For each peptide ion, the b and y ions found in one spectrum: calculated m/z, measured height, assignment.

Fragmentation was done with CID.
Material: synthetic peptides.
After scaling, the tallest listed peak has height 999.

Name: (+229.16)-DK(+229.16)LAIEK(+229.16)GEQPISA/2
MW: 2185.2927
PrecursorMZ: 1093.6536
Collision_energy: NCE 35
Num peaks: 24
345.197 20 b_1
387.224 10 y_4
702.455 50 b_2
743.484 130 b_7^2
771.995 80 b_8^2
815.539 60 b_3
836.516 460 b_9^2
886.576 250 b_4
900.545 999 b_10^2
921.559 470 y_13^2
949.072 140 b_11^2
999.660 100 b_5
1005.614 509 b_12^2
1049.130 280 b_13^2
1058.604 130 y_8
1128.703 100 b_6
1187.647 70 y_9
1300.731 30 y_10
1371.768 50 y_11
1484.852 20 y_12
1485.961 40 b_7
1672.025 40 b_9
1800.083 40 b_10
1842.110 30 y_13

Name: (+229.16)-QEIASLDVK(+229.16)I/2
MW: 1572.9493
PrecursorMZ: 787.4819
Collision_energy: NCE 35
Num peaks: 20
358.229 170 b_1
487.271 420 b_2
487.808 80 y_7^2
489.360 240 y_2
544.350 30 y_8^2
588.428 999 y_3
600.355 320 b_3
608.871 10 y_9^2
671.393 290 b_4
703.455 220 y_4
721.935 709 b_9^2
758.425 190 b_5
816.539 80 y_5
871.509 90 b_6
903.571 250 y_6
974.608 380 y_7
986.536 949 b_7
1085.604 160 b_8
1087.692 330 y_8
1216.735 210 y_9

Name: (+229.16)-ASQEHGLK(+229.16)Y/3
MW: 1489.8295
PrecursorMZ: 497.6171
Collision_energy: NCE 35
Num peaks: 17
182.081 34 y_1
301.207 34 b_1
388.239 51 b_2
391.703 728 b_5^2
420.214 593 b_6^2
423.755 288 y_5^2
476.756 999 b_7^2
488.277 356 y_6^2
516.298 102 b_3
539.339 305 y_2
552.306 17 y_7^2
645.341 508 b_4
652.423 186 y_3
655.385 68 b_8^2
709.445 610 y_4
782.399 17 b_5
846.503 17 y_5

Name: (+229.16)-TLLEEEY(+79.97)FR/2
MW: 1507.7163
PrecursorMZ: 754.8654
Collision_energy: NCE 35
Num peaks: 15
322.187 40 y_2
331.218 370 b_1
444.302 689 b_2
557.386 609 b_3
565.217 609 y_3
686.429 999 b_4
694.260 609 y_4
815.471 859 b_5
823.302 130 y_5
944.514 799 b_6
952.345 100 y_6
1065.429 749 y_7
1178.513 500 y_8
1187.543 400 b_7
1334.612 360 b_8

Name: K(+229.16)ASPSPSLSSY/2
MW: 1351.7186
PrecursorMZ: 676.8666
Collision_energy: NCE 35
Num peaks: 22
269.113 70 y_2
356.145 110 y_3
399.240 20 b_6^2
429.302 270 b_2
442.756 50 b_7^2
469.229 50 y_4
499.298 529 b_8^2
516.334 400 b_3
542.814 829 b_9^2
556.261 40 y_5
586.330 999 b_10^2
613.387 60 b_4
653.314 719 y_6
700.419 809 b_5
740.346 30 y_7
797.472 20 b_6
837.399 340 y_8
884.504 100 b_7
924.431 250 y_9
995.468 10 y_10
997.588 490 b_8
1084.620 80 b_9

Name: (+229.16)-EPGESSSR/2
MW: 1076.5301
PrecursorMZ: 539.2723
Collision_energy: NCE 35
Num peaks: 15
175.119 120 y_1
262.151 30 y_2
349.183 30 y_3
359.213 619 b_1
360.170 90 y_7^2
436.215 430 y_4
456.266 40 b_2
513.287 160 b_3
565.258 20 y_5
622.279 20 y_6
642.330 410 b_4
719.332 999 y_7
729.362 130 b_5
816.394 120 b_6
903.426 130 b_7

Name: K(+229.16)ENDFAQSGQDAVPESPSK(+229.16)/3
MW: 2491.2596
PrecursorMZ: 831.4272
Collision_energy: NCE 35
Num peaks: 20
376.276 10 y_1
437.248 140 y_6^2
487.308 20 b_2
560.361 90 y_3
647.393 60 y_4
667.831 10 b_10^2
716.378 20 b_4
725.344 40 b_11^2
760.863 150 b_12^2
776.435 10 y_5
810.397 999 b_13^2
873.488 869 y_6
923.444 30 b_15^2
934.483 10 b_6
966.960 70 b_16^2
972.556 40 y_7
1043.593 10 y_8
1062.542 10 b_7
1158.620 10 y_9
1619.786 40 b_13

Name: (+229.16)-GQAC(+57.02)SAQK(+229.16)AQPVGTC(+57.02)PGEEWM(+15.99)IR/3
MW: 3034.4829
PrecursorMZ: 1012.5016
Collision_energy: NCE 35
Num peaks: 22
645.355 154 b_8^2
646.318 38 b_4
680.874 192 b_9^2
733.350 38 b_5
744.903 999 b_10^2
750.360 38 y_5
774.353 38 y_13^2
793.430 38 b_11^2
842.964 192 b_12^2
871.475 77 b_13^2
921.998 115 b_14^2
932.446 38 b_7
1002.014 38 b_15^2
1033.477 115 y_8
1143.572 154 b_18^2
1208.094 154 b_19^2
1351.577 115 y_11
1360.741 38 b_9
1375.156 38 y_22^2
1431.193 38 b_22^2
1488.799 77 b_10
1547.698 192 y_13

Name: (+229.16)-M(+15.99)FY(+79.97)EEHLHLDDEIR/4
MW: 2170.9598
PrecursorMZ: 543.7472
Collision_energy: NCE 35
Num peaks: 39
175.119 60 y_1
209.126 10 y_3^2
288.203 430 y_2
299.819 20 y_7^3
324.153 10 y_5^2
377.206 180 b_1
380.695 220 y_6^2
383.200 140 y_9^3
417.246 160 y_3
449.225 90 y_7^2
469.228 70 y_11^3
471.535 300 b_8^3
505.767 170 y_8^2
509.230 170 b_9^3
524.274 979 b_2
532.273 769 y_4
547.572 10 b_10^3
550.238 60 y_12^3
574.296 90 y_9^2
581.728 90 b_6^2
585.914 460 b_11^3
599.261 130 y_13^3
628.929 659 b_12^3
638.818 190 y_10^2
647.299 589 y_5
666.623 50 b_13^3
703.339 200 y_11^2
706.799 999 b_8^2
760.384 140 y_6
767.304 70 b_3
820.854 30 b_10^2
824.854 120 y_12^2
878.368 70 b_11^2
896.346 100 b_4
897.442 80 y_7
898.388 70 y_13^2
942.889 30 b_12^2
1010.527 10 y_8
1025.389 50 b_5

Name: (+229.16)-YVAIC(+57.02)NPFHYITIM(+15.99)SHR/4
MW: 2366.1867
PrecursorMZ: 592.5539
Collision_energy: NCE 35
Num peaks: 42
175.119 30 y_1
254.131 10 y_6^3
273.626 40 y_4^2
291.825 20 y_7^3
312.178 30 y_2
330.168 90 y_5^2
380.692 50 y_6^2
391.866 20 y_9^3
393.234 20 b_1
399.210 260 y_3
437.234 50 y_7^2
440.889 10 y_10^3
473.240 270 y_11^3
492.302 200 b_2
511.254 90 y_12^3
518.766 70 y_8^2
546.245 639 y_4
563.339 969 b_3
564.598 699 y_13^3
602.292 40 y_14^3
625.971 30 y_15^3
659.329 190 y_5
660.830 210 y_10^2
666.342 120 b_9^2
676.423 629 b_4
709.356 999 y_11^2
731.699 70 b_16^3
747.874 190 b_10^2
760.377 180 y_6
766.377 709 y_12^2
804.416 280 b_11^2
836.454 120 b_5
846.393 999 y_13^2
854.940 529 b_12^2
873.461 80 y_7
902.935 160 y_14^2
911.482 70 b_13^2
938.453 10 y_15^2
950.497 100 b_6
984.999 20 b_14^2
1028.515 50 b_15^2
1036.524 40 y_8

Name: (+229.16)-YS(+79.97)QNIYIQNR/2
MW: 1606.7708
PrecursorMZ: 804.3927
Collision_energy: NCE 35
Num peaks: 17
289.162 50 y_2
393.234 280 b_1
417.220 260 y_3
530.305 380 y_4
560.232 120 b_2
608.280 20 y_9^2
688.290 30 b_3
693.368 839 y_5
806.452 10 y_6
915.417 470 b_5
920.495 310 y_7
1048.553 999 y_8
1078.481 330 b_6
1191.565 320 b_7
1215.552 100 y_9
1319.623 120 b_8
1433.666 80 b_9

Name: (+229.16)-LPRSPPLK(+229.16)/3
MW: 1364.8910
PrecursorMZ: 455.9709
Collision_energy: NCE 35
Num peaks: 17
293.710 130 y_3^2
298.708 779 b_3^2
342.224 999 b_4^2
343.254 330 b_1
376.276 280 y_1
385.752 30 y_5^2
390.750 50 b_5^2
439.276 110 b_6^2
440.307 190 b_2
463.803 20 y_6^2
489.360 170 y_2
495.819 100 b_7^2
512.329 310 y_7^2
586.413 390 y_3
596.408 190 b_3
683.465 569 y_4
770.497 160 y_5

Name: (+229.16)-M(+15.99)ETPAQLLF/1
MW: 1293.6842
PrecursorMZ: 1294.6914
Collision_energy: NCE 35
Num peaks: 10
377.206 10 b_1
506.248 80 b_2
607.296 260 b_3
688.403 80 y_6
775.386 100 b_5
789.451 50 y_7
903.444 370 b_6
918.493 10 y_8
1016.528 639 b_7
1129.612 999 b_8

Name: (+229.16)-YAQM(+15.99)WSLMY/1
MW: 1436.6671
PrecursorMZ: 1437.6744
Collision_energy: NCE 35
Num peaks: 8
464.271 40 b_2
592.329 170 b_3
739.365 100 b_4
925.444 180 b_5
1012.476 200 b_6
1045.448 10 y_8
1125.560 480 b_7
1256.600 999 b_8